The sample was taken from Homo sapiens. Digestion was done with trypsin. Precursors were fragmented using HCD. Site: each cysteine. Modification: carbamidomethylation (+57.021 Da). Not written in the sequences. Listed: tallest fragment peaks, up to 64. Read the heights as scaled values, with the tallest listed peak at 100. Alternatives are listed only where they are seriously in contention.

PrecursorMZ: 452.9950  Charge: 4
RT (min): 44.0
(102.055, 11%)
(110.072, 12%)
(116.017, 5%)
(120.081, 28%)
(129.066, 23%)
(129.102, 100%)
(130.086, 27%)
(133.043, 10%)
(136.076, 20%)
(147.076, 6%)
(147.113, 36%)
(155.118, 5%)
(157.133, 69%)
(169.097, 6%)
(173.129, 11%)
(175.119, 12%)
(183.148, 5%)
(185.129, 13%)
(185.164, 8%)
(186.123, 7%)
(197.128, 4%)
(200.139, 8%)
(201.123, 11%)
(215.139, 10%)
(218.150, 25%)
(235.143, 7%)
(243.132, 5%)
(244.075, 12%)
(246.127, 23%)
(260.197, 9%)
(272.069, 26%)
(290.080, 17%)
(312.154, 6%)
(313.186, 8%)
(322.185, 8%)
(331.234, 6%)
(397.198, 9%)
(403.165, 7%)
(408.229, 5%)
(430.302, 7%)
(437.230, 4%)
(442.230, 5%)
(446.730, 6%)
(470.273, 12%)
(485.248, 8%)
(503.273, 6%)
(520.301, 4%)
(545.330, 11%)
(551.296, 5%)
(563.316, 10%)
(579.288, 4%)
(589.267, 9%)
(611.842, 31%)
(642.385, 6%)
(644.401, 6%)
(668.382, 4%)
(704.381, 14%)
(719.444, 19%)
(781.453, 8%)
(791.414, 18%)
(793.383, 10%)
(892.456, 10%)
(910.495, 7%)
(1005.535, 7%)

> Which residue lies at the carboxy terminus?
Lysine, i.e. K.

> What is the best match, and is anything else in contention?
ALECLPSKEHVDVIAK 0.99

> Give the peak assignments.
147.113 y1 | 218.150 y2 | 331.234 y3 | 430.302 y4 | 545.330 y5 | 644.401 y6 | 781.453 y7 | 910.495 y8 | 563.316 y10++ | 611.842 y11++ | 408.229 y11+++ | 668.382 y12++ | 185.129 b2 | 129.102 y1-H2O | 130.086 y1-NH3 | 200.139 y2-H2O | 201.123 y2-NH3 | 157.133 a2 | 313.186 internal PSK | 403.165 internal LEC | 442.230 internal PSKE | 579.288 internal PSKEH | 102.055 imm. E | 110.072 imm. H | 133.043 imm. C(cam)

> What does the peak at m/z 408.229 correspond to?
Assignment for m/z 408.229: y11+++, i.e. the last 11 residues (PSKEHVDVIAK), charge 3+.

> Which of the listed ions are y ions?
y1, y2, y3, y4, y5, y6, y7, y8, y10, y11 and y12.

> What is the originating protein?
Protein RRP5 homolog (PDCD11, Q14690), residues 1751 to 1766.